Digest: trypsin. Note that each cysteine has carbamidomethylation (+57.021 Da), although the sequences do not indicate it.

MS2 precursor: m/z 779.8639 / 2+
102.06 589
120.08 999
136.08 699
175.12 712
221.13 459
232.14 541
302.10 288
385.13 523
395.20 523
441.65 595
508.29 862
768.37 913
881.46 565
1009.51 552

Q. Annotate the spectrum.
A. 175.12: y_1, 232.14: y_2, 395.20: y_3, 508.29: y_4, 768.37: y_6, 881.46: y_7, 1009.51: y_8, 302.10: b_3, 385.13: b_4-H2O, 102.06: E immonium, 120.08: F immonium, 136.08: Y immonium

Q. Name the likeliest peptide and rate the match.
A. DGETFQLMELYGR [very strong, 99%]

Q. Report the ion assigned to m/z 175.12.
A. At m/z 175.12: y_1, corresponding to the last residue (R), charge 1+.

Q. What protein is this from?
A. Lipocalin/cytosolic fatty-acid binding domain-containing protein (LOC120102889, A0A8I6A7F8), residues 129 to 141; the same sequence is also encoded elsewhere (other genes: 1).